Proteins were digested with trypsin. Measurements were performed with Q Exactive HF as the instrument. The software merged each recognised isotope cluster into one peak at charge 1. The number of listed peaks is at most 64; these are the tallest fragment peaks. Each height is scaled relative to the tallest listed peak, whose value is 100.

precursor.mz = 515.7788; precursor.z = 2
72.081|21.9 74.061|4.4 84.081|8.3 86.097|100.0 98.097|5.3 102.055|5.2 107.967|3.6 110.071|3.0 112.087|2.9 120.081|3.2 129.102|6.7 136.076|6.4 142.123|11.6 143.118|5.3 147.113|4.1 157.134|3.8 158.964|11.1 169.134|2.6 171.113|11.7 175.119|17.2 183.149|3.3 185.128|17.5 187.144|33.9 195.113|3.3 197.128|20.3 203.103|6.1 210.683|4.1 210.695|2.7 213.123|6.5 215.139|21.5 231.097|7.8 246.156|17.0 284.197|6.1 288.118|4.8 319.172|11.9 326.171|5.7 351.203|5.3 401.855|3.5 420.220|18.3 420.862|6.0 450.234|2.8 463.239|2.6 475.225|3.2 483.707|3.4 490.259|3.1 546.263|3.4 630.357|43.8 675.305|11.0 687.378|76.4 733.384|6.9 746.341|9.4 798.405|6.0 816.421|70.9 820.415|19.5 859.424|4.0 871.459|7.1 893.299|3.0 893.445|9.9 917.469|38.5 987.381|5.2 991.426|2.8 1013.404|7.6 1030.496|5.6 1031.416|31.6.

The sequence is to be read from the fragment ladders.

Given a precursor m/z of 515.7788 and a charge of 2+, the neutral mass equals 1029.543 Da.

Series: y; read from: C-terminus; start: water plus a proton (19.018):
y1 175.119: +156.101 = R
y3 319.172: +144.053 = possibly G + S (order not shown)
y4 420.220: +101.048 = T
y6 630.357: +210.137 = possibly L/I + P (order not shown)
y7 687.378: +57.021 = G
y8 816.421: +129.043 = E
y9 917.469: +101.048 = T
How far from the last y ion to MH+? 113.08 = L/I

Result: LTEG[210.137 Da]T[144.053 Da]R, incomplete where a mass is shown. I and L are not distinguished.

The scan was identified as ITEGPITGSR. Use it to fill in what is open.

210.137: PI, 210.137 by calculation
144.053: GS, 144.053 by calculation
Total: 1029.545 Da calculated, 1029.543 Da from the precursor.

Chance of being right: 99%
Annotation: immonium L/I at 86.097; y(7) at 687.378; y(8) at 816.421; y(6) at 630.357; y(9) at 917.469; a(2) at 187.144; b(2) at 215.139; b(2)-H2O at 197.128; y(4) at 420.220; y(1) at 175.119; y(3) at 319.172; internal TE at 231.097; internal TE-CO at 203.103; y(8)-H2O at 798.405; b(3)-H2O at 326.171; immonium E at 102.055; internal TEG at 288.118; immonium T at 74.061; immonium R-NH3 at 112.087; y(9)-H2O²⁺ at 450.234